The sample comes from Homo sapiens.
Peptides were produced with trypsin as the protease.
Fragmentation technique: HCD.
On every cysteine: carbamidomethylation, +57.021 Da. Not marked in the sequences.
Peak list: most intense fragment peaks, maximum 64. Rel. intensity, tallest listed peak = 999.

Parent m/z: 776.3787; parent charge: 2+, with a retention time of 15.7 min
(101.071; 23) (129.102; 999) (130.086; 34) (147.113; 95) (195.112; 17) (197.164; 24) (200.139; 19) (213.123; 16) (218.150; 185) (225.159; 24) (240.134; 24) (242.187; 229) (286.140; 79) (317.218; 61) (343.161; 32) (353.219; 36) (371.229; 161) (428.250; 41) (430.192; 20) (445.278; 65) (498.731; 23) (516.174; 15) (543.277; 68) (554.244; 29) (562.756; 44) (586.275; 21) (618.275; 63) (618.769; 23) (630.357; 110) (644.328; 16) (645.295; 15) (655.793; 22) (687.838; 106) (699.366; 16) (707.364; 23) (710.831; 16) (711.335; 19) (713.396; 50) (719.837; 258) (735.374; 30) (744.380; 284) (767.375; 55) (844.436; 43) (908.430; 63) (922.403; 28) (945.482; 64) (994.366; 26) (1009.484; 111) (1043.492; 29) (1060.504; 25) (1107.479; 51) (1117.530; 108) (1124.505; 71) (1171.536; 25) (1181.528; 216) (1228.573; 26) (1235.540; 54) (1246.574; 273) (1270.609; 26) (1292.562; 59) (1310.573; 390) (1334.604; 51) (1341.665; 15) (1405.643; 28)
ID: LKEGDTMM(ox)GQQVAK
How sure: low
Could also be: LKEGDTM(ox)MGQQVAK, low
Same sequence; the site is what is uncertain.
From protein: Prostaglandin reductase 1 (PTGR1, Q14914) | Species: Homo sapiens
Explained peaks for the first candidate: {"147.113": "y1 +K", "218.150": "y2 +A", "317.218": "y3 +V", "445.278": "y4 +Q", "630.357": "y6 +GQ", "908.430": "y8 +MM(ox)", "1009.484": "y9 +T", "1124.505": "y10 +D", "562.756": "y10²⁺", "1181.528": "y11 +G", "1310.573": "y12 +E", "655.793": "y12²⁺", "719.837": "y13²⁺ +K", "242.187": "b2 +LK", "371.229": "b3 +E", "428.250": "b4 +G", "543.277": "b5 +D", "644.328": "b6 +T", "922.403": "b8 +MM(ox)", "1107.479": "b10 +GQ", "554.244": "b10²⁺", "1235.540": "b11 +Q", "618.275": "b11²⁺", "1334.604": "b12 +V", "1405.643": "b13 +A", "129.102": "y1-H2O", "130.086": "y1-NH3", "200.139": "y2-H2O", "713.396": "y7-CH4SO", "844.436": "y8-CH4SO", "945.482": "y9-CH4SO", "1060.504": "y10-CH4SO", "1117.530": "y11-CH4SO", "1246.574": "y12-CH4SO", "1292.562": "y12-H2O", "687.838": "y13-CH4SO²⁺", "710.831": "y13-H2O²⁺", "225.159": "b2-NH3", "353.219": "b3-H2O", "1171.536": "b11-CH4SO", "1270.609": "b12-CH4SO", "744.380": "prec-CH4SO²⁺", "767.375": "prec-H2O²⁺", "430.192": "internal KEGD", "101.071": "imm Q", "711.335": "y13-H2O²⁺ 13C"}